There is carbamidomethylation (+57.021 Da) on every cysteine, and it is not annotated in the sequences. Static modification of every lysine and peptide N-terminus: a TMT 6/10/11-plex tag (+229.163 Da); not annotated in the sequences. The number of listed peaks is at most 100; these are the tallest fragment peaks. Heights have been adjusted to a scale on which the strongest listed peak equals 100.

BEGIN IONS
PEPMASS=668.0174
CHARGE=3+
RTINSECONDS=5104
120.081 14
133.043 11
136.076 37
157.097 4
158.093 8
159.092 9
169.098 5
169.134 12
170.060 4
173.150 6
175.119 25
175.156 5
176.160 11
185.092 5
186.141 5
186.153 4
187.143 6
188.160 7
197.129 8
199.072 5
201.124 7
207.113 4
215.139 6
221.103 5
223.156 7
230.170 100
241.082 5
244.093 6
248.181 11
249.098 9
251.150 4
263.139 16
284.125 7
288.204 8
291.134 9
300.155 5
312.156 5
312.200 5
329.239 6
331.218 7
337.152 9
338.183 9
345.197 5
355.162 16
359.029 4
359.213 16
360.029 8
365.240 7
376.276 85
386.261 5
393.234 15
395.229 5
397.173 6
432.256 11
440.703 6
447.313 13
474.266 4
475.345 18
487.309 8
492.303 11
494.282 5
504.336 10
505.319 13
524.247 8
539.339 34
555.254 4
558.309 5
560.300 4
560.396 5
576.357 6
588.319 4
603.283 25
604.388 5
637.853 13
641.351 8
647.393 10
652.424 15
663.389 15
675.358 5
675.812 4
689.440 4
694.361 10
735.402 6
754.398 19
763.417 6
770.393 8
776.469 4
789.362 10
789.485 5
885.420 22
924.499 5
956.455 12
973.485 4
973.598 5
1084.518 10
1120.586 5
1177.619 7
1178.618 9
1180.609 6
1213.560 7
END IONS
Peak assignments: y1 (376.276), y2 (539.339), y3 (652.424), y4 (789.485), b1 (393.234), b2 (494.282), b3 (641.351), b4 (770.393), b5 (885.420), b6 (956.455), b7 (1084.518), b8 (1213.560), b9(2+) (675.812), a1 (365.240), F immonium (120.081), Y immonium (136.076), whole tag (230.170)
Candidates:
1. YTFEDAQEHIYK (confident, 99%)
Mods: only the fixed ones; Molecular formula: C87[13C]8H138N18[15N]2O27; Error: +2.7 ppm; Observed mass: 2001.030 Da; Stretches of unproven order: none

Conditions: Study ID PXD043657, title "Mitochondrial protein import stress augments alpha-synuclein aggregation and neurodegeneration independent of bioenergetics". The sample comes from Mus musculus. Mouse model of Parkinson disease expressing A53T alpha-synuclein was compared with the same model carrying a mild mitochondrial protein import clogger (Ant1 mutant). Detergent-insoluble fractions of spinal cord were analysed by TMT proteomics to find co-aggregating mitochondrial proteins. Sample conditions: material: spinal cord, Triton X-100 insoluble fraction; extract: 0.5% Triton X-100 insoluble fraction. Enzyme used for proteolysis: trypsin. The data come from Orbitrap Fusion Lumos.